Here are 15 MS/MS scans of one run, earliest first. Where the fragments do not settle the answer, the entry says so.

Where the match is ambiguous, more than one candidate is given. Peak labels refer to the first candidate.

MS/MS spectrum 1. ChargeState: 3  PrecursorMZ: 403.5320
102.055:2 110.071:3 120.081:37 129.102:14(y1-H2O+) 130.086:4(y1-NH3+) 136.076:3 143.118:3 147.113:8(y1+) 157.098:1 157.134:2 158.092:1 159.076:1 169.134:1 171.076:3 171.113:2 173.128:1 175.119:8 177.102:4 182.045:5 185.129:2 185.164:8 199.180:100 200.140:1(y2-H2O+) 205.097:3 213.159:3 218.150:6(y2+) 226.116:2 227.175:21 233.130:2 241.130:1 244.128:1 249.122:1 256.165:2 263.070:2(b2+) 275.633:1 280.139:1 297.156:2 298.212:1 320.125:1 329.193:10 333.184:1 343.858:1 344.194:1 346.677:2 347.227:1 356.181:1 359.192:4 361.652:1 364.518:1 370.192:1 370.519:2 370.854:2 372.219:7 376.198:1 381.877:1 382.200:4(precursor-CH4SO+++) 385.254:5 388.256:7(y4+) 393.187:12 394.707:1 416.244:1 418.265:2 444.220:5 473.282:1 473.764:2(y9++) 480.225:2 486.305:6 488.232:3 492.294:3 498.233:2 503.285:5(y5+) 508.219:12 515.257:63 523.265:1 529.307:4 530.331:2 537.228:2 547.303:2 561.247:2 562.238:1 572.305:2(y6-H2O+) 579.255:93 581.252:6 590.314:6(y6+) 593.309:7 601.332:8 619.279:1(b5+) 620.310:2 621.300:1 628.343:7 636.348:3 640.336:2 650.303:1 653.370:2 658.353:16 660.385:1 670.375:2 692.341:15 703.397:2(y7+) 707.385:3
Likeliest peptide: DM[Oxidation]DKLSN[Deamidated]GLAK
Chance of being right: 90%
Mods: oxidation on M2 and deamidation on N7; Formula: C49H85N13O20S; Intensity explained: 10%; Bond coverage: 7 of 10; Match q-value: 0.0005

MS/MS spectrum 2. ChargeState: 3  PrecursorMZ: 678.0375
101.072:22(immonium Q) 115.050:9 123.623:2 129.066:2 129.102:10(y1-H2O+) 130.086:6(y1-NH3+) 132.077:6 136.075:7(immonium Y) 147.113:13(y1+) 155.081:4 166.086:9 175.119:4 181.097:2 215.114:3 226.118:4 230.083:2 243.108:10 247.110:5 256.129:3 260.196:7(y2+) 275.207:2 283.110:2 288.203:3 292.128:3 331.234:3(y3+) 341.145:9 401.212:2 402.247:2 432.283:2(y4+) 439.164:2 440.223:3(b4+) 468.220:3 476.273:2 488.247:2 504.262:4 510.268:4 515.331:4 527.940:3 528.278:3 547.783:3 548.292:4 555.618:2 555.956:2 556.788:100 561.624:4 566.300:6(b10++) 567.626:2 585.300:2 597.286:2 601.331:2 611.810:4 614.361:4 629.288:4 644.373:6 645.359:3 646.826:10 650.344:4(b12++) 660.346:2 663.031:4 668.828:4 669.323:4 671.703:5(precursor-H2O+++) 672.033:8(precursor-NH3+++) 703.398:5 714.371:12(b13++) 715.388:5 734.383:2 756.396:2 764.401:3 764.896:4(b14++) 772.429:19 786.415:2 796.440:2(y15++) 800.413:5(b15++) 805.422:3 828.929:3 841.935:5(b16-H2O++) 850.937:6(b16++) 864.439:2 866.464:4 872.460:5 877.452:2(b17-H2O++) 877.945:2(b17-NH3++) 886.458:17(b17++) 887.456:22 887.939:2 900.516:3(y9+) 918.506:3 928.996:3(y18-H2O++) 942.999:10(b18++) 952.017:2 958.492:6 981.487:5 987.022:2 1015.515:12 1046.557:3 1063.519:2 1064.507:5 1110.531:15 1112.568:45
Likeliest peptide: RAPDRGYTLTPAQTATALK picked at isotope +1
Chance of being right: 99%
Mods: none; Formula: C88H147N27O28; Intensity explained: 27%; Bond coverage: 9 of 18; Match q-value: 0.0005

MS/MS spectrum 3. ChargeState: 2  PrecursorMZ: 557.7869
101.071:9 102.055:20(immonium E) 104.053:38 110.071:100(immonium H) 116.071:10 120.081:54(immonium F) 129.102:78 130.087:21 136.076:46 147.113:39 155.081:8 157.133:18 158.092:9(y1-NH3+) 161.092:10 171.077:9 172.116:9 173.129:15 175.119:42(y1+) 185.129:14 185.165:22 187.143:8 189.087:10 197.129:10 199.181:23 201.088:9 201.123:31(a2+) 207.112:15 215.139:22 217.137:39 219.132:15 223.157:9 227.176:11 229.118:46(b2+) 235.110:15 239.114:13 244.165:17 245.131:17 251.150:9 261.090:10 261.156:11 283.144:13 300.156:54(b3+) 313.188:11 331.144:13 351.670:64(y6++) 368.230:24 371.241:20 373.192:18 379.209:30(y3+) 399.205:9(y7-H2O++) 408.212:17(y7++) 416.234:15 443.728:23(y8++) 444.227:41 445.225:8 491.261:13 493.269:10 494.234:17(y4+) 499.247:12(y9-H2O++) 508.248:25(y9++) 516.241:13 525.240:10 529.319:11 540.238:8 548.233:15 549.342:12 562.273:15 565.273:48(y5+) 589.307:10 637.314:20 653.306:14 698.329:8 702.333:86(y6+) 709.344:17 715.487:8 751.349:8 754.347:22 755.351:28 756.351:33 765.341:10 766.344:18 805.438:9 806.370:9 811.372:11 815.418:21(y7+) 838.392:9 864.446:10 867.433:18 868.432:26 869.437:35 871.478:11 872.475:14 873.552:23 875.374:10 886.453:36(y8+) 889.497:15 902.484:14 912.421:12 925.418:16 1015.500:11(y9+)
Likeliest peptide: VEAIHADFGR
Chance of being right: 99%
Mods: none; Formula: C49H75N15O15; Intensity explained: 36%; Bond coverage: 8 of 9; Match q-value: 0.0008; Specificity: one end was not made by the enzyme

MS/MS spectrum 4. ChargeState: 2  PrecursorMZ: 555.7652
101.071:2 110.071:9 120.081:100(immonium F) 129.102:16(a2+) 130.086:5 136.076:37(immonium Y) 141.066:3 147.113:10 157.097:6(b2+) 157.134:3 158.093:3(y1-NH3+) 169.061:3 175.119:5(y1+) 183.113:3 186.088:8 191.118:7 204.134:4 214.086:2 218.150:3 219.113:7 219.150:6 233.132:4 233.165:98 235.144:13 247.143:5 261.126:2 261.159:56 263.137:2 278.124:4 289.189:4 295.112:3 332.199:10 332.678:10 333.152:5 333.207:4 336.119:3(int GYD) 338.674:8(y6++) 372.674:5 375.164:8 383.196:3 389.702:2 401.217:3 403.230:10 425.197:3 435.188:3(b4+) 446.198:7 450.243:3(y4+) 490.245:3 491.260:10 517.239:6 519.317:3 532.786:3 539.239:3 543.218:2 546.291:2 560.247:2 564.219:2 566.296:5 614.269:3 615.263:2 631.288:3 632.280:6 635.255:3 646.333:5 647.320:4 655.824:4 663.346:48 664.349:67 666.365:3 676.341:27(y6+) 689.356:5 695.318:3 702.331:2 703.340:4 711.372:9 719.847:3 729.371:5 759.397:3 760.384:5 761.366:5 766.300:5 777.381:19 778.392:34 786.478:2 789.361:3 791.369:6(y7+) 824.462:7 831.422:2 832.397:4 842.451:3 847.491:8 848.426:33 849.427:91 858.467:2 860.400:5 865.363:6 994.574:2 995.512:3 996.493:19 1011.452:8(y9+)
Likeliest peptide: VGYDPEFGAR
Chance of being right: 80%

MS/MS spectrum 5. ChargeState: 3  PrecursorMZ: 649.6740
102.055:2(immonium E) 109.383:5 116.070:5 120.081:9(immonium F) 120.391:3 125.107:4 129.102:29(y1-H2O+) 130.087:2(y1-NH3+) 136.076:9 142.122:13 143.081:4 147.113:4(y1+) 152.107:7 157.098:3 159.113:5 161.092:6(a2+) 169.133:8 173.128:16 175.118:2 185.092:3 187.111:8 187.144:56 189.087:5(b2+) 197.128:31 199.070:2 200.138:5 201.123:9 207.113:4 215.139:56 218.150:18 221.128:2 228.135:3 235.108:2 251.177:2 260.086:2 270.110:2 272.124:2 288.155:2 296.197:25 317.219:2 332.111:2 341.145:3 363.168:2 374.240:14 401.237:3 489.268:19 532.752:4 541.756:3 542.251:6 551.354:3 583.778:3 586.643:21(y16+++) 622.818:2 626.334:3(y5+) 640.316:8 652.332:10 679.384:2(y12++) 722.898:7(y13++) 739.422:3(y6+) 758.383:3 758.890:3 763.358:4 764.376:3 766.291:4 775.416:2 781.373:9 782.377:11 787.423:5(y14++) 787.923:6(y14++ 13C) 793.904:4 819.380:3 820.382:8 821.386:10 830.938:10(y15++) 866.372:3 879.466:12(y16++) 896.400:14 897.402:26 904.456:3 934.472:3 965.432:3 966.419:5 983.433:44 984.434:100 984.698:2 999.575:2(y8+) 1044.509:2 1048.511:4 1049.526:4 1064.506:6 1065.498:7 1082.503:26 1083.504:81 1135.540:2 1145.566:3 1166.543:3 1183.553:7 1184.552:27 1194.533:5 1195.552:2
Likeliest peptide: STPSESGTSLFILHEGRK picked at isotope +1
Chance of being right: 90%
Mods: none; Formula: C84H136N24O29; Intensity explained: 13%; Bond coverage: 9 of 17; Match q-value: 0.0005

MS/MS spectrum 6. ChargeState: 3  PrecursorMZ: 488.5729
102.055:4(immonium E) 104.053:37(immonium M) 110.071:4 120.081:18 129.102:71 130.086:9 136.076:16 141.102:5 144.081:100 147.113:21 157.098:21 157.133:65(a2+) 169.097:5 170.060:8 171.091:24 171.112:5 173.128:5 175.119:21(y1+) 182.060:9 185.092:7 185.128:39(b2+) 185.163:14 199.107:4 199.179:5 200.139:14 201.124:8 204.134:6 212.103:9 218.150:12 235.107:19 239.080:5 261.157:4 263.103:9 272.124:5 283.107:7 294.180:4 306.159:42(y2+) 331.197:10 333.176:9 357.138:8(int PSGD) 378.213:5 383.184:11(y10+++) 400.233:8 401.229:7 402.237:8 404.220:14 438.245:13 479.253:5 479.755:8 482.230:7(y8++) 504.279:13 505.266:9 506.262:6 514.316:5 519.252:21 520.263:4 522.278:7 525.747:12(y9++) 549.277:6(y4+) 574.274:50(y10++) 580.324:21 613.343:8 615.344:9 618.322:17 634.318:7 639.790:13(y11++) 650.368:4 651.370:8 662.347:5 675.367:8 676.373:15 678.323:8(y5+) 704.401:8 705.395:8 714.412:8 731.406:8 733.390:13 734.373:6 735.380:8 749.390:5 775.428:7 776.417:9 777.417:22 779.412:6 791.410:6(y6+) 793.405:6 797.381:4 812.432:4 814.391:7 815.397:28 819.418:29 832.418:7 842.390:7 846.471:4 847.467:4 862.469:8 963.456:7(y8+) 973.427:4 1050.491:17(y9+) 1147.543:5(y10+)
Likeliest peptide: AIMPSGDIEKDMR picked at isotope +1
Chance of being right: 99%
Mods: none; Formula: C60H103N17O21S2; Intensity explained: 28%; Bond coverage: 9 of 12; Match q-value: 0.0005

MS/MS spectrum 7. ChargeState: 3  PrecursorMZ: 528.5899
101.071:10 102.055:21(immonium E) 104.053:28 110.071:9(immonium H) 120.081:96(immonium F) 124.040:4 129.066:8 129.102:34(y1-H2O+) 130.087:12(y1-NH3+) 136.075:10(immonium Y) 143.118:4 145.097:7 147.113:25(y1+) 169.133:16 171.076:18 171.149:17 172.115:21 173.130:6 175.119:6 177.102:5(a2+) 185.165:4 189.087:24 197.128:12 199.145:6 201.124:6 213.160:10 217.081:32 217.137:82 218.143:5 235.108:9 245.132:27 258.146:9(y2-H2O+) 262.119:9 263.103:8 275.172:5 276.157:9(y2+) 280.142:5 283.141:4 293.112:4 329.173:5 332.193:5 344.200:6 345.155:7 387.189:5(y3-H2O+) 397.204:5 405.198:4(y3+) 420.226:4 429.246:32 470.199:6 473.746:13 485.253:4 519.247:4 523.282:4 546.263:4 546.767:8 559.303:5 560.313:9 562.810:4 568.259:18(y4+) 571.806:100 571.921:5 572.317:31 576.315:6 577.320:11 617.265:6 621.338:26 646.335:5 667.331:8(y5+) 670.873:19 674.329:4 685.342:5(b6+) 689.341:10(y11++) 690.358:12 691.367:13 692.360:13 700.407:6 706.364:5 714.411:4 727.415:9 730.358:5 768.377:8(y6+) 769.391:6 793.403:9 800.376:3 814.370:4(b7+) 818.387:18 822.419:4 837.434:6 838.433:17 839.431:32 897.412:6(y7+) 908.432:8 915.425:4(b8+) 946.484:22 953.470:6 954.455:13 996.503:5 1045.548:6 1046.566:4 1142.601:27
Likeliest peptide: GFHTELETVYEEK picked at isotope +2
Chance of being right: 98%
Mods: none; Formula: C71H104N16O25; Intensity explained: 23%; Bond coverage: 8 of 12; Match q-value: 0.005

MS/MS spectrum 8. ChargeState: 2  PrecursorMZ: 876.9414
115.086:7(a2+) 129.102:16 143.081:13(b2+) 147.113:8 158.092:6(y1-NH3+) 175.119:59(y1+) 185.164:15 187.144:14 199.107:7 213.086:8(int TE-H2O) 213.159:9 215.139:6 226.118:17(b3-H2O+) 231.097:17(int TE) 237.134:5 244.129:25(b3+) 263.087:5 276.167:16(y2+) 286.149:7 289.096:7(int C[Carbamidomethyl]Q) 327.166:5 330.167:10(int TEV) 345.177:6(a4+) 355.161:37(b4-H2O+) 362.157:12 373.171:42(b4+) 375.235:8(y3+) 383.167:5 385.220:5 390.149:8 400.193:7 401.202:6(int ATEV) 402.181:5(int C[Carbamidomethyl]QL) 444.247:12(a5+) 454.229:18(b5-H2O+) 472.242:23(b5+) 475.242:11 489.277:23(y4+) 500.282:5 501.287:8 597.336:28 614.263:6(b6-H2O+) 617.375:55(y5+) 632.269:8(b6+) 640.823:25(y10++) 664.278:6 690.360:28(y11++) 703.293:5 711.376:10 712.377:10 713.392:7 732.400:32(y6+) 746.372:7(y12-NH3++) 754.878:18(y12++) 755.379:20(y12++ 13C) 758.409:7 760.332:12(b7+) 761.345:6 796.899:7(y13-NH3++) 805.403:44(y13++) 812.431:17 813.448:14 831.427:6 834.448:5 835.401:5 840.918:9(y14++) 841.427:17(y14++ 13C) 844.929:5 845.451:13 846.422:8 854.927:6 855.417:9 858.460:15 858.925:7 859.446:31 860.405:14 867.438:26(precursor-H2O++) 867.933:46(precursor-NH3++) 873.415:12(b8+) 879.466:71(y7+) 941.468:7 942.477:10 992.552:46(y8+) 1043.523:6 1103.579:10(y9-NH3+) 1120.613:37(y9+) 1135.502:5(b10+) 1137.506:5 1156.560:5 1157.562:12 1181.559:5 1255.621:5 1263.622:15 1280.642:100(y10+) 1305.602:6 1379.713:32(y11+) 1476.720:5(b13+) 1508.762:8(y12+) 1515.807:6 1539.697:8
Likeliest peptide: AATEVC[Carbamidomethyl]QLFDKNVTR picked at isotope +1
Chance of being right: 99%
Mods: carbamidomethylation on C6; Formula: C74H122N22O25S; Intensity explained: 69%; Bond coverage: 14 of 14; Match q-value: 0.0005

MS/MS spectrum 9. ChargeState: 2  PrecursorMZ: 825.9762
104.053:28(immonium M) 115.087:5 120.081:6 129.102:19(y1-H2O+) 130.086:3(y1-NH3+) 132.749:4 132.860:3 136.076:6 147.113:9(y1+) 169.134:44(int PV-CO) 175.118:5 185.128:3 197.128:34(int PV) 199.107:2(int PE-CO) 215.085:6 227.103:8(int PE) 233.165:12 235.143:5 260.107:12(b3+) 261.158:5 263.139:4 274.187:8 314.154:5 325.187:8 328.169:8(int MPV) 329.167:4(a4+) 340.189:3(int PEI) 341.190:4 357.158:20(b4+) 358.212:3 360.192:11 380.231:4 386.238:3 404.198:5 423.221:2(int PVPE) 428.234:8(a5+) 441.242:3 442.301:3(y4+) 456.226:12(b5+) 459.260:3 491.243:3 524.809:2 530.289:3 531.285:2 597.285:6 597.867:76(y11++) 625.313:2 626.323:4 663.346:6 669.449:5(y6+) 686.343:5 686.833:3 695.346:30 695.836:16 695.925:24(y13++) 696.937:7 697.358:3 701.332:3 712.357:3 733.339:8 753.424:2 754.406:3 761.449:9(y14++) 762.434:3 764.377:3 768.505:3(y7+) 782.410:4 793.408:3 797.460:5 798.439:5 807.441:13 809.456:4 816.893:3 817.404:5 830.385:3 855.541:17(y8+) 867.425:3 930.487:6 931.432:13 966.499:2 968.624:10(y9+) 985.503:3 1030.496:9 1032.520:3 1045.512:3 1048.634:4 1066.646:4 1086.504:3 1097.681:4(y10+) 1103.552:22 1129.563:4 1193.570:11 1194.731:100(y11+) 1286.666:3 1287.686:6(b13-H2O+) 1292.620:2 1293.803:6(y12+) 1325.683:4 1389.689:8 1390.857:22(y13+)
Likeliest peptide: GAMPVPEISVARPVVK picked at isotope +1
Chance of being right: 99%
Mods: none; Formula: C74H128N20O20S; Intensity explained: 56%; Bond coverage: 11 of 15; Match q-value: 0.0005

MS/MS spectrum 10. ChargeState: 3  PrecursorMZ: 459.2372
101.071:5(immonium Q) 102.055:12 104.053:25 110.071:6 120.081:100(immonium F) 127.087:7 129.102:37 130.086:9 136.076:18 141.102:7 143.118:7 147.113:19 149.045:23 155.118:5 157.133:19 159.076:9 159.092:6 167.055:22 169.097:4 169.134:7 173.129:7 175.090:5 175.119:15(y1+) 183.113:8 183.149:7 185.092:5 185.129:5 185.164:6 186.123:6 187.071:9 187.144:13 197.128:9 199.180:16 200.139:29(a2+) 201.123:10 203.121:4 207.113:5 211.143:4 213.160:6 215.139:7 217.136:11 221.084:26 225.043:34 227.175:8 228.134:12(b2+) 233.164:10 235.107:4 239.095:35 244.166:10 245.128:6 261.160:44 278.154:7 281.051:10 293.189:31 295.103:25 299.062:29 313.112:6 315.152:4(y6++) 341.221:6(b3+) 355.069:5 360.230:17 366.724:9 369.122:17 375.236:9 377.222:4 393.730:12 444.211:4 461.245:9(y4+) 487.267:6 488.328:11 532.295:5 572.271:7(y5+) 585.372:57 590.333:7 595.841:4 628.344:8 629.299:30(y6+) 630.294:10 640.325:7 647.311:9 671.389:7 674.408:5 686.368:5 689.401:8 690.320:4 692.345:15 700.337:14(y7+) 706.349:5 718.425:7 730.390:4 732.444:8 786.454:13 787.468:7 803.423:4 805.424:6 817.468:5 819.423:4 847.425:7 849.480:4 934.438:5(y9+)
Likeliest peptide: NLLTSFAGE[Dehydrated]SQAR
Chance of being right: 70%

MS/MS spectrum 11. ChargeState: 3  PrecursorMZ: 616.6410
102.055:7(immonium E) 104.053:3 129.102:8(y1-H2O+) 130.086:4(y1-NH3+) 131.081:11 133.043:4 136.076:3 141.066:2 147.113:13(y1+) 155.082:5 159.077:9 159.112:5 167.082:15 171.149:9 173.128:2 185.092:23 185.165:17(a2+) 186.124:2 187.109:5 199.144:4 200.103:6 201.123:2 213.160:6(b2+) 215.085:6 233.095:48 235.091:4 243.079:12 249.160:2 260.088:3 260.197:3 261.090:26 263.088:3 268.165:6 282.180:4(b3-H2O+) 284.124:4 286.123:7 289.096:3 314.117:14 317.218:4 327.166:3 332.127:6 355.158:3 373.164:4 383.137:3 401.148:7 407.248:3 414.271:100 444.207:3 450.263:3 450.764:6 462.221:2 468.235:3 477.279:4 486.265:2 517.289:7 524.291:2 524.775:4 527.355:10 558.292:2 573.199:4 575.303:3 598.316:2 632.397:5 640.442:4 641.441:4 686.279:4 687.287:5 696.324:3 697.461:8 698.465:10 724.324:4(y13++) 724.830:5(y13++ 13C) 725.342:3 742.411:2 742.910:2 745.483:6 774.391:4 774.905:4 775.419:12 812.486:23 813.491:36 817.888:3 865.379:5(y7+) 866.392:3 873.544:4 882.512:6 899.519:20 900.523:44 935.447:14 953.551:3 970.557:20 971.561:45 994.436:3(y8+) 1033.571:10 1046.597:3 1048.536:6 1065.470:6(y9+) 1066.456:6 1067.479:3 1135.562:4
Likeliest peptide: LVSVGPEVAEGFDDFHK picked at isotope +2
Chance of being right: 60%

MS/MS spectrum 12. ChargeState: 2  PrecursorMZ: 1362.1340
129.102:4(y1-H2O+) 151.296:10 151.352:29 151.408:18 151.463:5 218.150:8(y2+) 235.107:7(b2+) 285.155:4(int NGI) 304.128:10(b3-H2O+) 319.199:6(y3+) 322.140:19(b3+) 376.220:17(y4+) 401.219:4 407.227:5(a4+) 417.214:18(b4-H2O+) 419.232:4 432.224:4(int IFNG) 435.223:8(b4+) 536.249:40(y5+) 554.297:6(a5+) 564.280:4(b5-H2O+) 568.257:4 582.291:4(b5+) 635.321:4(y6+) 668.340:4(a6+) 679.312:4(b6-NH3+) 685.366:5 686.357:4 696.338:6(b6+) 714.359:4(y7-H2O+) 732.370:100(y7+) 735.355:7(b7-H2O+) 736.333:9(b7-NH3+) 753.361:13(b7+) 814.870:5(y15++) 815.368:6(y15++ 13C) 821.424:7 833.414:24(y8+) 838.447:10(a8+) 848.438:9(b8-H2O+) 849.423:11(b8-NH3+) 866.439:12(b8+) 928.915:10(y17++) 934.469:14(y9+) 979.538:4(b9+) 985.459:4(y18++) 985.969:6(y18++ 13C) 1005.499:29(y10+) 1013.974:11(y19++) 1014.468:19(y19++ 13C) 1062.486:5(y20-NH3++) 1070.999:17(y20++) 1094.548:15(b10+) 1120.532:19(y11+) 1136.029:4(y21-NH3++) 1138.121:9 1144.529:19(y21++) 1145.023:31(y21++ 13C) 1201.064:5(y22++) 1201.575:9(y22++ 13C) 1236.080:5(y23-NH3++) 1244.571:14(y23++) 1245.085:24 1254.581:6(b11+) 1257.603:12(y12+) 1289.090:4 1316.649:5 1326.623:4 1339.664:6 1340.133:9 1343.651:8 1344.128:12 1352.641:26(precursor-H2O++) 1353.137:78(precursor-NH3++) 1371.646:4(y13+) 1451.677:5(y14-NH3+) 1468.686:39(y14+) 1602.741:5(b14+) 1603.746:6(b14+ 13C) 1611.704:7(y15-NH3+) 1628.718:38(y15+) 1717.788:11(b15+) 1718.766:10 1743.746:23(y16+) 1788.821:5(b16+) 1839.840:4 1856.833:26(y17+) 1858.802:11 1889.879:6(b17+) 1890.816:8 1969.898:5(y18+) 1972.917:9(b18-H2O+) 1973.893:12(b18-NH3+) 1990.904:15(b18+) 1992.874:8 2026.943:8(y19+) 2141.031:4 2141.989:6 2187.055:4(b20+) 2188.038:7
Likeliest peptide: AYSIFNGILDC[Carbamidomethyl]PNHDATTPVC[Carbamidomethyl]GTAK picked at isotope +1
Chance of being right: 99%
Mods: carbamidomethylation on C11 and carbamidomethylation on C21; Formula: C117H180N32O39S2; Intensity explained: 81%; Bond coverage: 22 of 24; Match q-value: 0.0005

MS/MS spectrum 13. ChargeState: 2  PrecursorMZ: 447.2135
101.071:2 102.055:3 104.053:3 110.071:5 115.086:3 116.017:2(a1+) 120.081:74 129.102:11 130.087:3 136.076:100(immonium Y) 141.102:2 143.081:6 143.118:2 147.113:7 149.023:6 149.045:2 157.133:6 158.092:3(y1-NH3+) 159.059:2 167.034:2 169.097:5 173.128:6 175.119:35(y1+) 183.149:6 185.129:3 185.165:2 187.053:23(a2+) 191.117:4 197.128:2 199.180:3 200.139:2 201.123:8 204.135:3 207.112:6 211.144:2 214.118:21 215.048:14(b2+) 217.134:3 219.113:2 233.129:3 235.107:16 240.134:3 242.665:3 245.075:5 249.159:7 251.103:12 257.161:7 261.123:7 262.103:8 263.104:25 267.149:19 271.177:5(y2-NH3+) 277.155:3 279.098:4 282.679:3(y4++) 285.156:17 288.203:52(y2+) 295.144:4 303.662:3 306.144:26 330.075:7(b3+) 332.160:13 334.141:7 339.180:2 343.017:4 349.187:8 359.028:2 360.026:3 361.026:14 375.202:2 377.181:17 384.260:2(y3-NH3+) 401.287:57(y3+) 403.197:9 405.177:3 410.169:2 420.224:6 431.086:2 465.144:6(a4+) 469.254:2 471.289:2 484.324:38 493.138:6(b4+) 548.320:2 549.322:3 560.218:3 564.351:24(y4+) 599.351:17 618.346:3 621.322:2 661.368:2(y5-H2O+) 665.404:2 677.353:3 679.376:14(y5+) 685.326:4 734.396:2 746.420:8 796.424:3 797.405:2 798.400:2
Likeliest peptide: C[Pyro-carbamidomethyl]ADYILR
Chance of being right: 70%

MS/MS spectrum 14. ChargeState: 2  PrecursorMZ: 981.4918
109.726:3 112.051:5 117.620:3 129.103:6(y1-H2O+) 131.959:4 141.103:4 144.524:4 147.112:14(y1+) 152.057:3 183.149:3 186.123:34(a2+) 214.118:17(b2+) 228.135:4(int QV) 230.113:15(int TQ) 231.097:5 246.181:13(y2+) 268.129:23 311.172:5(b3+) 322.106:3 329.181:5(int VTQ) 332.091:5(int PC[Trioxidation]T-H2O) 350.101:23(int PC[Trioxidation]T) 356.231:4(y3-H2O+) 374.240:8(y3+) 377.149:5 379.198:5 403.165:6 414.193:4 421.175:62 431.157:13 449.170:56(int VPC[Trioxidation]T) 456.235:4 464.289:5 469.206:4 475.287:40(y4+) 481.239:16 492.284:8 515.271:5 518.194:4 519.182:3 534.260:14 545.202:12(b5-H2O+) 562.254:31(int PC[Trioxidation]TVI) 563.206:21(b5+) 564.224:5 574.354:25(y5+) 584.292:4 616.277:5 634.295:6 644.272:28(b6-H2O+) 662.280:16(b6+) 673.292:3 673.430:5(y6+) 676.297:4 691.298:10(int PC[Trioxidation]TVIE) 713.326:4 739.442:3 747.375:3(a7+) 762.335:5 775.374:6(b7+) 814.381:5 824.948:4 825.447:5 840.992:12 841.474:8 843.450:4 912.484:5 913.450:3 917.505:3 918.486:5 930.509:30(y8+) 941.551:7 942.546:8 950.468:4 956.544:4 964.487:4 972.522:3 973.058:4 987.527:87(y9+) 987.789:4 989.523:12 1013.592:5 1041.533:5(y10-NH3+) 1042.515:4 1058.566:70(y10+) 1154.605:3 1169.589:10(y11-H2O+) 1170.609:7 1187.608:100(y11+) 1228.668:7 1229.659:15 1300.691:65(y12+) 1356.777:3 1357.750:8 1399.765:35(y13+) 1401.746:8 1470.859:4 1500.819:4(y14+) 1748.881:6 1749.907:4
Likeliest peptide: NVPC[Trioxidation]TVIEAGPC[Carbamidomethyl]VVTQVK
Chance of being right: 90%
Mods: trioxidation on C4 and carbamidomethylation on C12; Formula: C82H140N22O29S2; Intensity explained: 65%; Bond coverage: 15 of 17

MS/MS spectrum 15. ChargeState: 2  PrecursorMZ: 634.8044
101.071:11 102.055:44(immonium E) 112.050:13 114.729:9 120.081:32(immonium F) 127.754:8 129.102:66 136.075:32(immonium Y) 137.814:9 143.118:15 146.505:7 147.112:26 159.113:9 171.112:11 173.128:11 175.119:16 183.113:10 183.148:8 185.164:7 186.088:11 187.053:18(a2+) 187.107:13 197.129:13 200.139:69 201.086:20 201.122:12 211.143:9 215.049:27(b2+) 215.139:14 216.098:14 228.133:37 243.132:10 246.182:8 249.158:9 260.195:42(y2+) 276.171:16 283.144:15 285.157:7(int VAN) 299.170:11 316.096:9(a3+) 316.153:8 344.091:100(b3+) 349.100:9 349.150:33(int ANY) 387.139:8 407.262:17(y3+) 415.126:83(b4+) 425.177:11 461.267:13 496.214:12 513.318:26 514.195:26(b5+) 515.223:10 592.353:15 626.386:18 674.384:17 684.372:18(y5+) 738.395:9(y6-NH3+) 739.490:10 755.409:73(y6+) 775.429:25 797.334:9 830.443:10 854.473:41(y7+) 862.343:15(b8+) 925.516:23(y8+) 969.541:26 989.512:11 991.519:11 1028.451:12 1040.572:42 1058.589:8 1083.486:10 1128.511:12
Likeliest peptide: C[Pyro-carbamidomethyl]AEAVANYFKL
Chance of being right: 75%

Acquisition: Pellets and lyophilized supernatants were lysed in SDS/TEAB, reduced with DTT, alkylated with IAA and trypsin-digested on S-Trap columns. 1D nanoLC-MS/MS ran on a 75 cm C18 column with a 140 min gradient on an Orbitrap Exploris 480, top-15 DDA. Enzyme used for proteolysis: trypsin. Spectra were recorded on Orbitrap Exploris 480 using HCD fragmentation.